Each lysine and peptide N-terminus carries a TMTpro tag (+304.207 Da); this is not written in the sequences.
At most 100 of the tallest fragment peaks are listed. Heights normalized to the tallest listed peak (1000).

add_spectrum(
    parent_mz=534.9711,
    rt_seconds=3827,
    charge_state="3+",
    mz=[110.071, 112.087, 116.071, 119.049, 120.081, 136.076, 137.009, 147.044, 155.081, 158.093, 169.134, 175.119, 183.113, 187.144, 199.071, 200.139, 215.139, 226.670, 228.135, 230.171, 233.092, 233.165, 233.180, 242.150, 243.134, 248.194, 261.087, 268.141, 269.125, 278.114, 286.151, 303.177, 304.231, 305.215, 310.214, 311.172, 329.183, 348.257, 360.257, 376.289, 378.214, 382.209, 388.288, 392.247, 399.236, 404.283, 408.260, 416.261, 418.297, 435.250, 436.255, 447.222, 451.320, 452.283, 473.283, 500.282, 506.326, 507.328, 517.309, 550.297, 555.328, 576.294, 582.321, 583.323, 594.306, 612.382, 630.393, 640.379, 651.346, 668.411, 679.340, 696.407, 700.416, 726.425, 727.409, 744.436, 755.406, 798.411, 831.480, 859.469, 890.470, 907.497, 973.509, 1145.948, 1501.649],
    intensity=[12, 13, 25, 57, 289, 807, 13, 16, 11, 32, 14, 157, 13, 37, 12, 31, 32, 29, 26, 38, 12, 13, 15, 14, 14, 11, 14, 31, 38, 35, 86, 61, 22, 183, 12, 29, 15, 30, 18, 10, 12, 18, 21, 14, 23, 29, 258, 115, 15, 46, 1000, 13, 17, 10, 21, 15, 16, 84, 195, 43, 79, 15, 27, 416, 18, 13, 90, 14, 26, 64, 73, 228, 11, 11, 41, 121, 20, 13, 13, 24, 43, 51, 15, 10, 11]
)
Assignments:
ion	m/z
immonium R-NH3	112.087
immonium F	120.081
immonium Y	136.076
y1-NH3	158.093
y1	175.119
LT-CO internal	187.144
NL-CO internal	200.139
LT internal	215.139
NL internal	228.135
LQ internal	242.150
YN internal	278.114
y2-NH3	286.151
y2	303.177
tag ion	305.215
NLT-H2O internal	311.172
NLT internal	329.183
y3-NH3	399.236
a1	408.260
y3	416.261
b1	436.255
y4-NH3	500.282
y4	517.309
a2	555.328
b2	583.323
y5-H2O	612.382
y5	630.393
a3	668.411
b3	696.407
y6-H2O	726.425
y6-NH3	727.409
y6	744.436
a4	831.480
b4	859.469
y7-NH3	890.470
y7	907.497
b5	973.509
Peptide matches: {"MFLYNLTLQR": "very strong"}
Modifications: only the fixed ones
Chemical formula: C68[13C]7H120N16[15N]2O18S
Monoisotopic mass: 1601.8924 Da
Explained intensity: 81%
Taxon: Homo sapiens
Order taken from the database: none

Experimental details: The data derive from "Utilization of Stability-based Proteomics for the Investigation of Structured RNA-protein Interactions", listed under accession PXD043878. Material from Homo sapiens was analysed. Enzyme: trypsin. Fragmentation was carried out by HCD, with Orbitrap Exploris 480 as the instrument.